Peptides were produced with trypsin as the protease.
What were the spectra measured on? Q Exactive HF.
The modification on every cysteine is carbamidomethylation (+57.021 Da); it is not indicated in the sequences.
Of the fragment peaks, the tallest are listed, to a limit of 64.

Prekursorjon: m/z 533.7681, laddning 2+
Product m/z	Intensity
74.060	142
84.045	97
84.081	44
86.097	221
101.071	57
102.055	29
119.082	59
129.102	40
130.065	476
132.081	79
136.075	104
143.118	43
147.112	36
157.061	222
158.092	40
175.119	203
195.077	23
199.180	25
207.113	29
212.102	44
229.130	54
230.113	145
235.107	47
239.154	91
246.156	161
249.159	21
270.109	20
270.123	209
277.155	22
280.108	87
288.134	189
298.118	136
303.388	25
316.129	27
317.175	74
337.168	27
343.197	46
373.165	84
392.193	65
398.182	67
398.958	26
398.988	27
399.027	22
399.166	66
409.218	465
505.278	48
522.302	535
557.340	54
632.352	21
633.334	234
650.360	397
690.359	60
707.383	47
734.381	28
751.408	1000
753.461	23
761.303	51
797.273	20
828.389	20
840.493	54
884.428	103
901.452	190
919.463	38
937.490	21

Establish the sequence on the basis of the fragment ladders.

The precursor sits at m/z 533.7681 with charge 2+, so the neutral mass is 1065.522 Da.

Starting from water plus a proton (19.018), the y series reads from the C-terminus:
y1 175.119: +156.101 = R
y2 246.156: +71.037 = A
y3 409.218: +163.062 = Y
y4 522.302: +113.084 = L/I
y5 650.360: +128.058 = Q
y6 751.408: +101.048 = T
y7 937.490: +186.082 = W
Remaining mass between the last y ion and MH+: 129.04 = E

Peptide matched to the spectrum: EWTQLYAR, computed mass 1065.524 Da. Telling L from I takes more than these masses.

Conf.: confident
Peaks accounted for: 74.060: immonium T, 84.045: immonium E-H2O, 86.097: immonium L/I, 101.071: immonium Q, 102.055: a1, 136.075: immonium Y, 158.092: y1-NH3, 175.119: y1, 207.113: int YA-CO, 212.102: int TQ-H2O, 229.130: y2-NH3, 230.113: int TQ, 235.107: int YA, 246.156: y2, 249.159: int LY-CO, 277.155: int LY, 288.134: a2, 298.118: b2-H2O, 316.129: b2, 343.197: int TQL, 392.193: y3-NH3, 399.166: b3-H2O, 409.218: y3, 505.278: y4-NH3, 522.302: y4, 633.334: y5-NH3, 650.360: y5, 734.381: y6-NH3, 751.408: y6, 937.490: y7